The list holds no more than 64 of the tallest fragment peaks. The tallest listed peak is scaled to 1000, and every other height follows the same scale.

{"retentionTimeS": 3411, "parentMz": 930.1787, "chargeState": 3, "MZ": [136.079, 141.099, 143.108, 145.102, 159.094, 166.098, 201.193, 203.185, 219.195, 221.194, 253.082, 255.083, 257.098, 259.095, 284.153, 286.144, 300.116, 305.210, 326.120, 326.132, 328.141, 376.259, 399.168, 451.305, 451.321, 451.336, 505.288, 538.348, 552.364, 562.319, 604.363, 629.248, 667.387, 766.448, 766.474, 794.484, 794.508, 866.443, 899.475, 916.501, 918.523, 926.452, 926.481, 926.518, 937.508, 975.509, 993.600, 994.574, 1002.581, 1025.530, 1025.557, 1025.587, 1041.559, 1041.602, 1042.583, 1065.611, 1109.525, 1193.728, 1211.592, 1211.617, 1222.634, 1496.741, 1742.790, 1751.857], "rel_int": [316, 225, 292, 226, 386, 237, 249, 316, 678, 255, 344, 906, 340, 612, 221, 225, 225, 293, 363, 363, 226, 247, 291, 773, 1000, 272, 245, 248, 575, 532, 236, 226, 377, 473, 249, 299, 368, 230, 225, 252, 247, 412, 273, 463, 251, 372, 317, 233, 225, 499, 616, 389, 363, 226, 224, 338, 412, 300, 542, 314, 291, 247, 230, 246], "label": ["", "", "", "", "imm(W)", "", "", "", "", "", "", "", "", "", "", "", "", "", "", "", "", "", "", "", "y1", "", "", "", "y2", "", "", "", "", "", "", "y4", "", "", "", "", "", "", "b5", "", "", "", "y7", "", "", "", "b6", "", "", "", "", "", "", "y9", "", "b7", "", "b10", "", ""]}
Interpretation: [+304.2054]-TLDYEVWLGDVSIGAAELTK[+304.2054] (confidence 0.90)
Mods: an iTRAQ 8-plex tag on the N-terminus and an iTRAQ 8-plex tag on K20; Molecular formula: C113[13C]14H202N28[15N]2O39; Calculated mass: 2787.5156 Da; Precursor error: -0.5 ppm; Backbone bonds with an ion: 9 of 19; From protein: Water stress and hypersensitive response domain-containing protein (Ahy_A07g031510, A0A445C427); Residues: 219-238; Protein's organism: Arachis hypogaea; Observed mass: 2787.514 Da; Specificity: one end was not made by the enzyme

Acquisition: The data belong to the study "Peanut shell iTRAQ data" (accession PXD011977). The biological source of the sample is Arachis hypogaea. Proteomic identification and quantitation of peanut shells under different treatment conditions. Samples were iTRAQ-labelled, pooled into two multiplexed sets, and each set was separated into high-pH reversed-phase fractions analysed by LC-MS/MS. The peptides come from proteins digested with trypsin. Instrument used: TripleTOF 5600.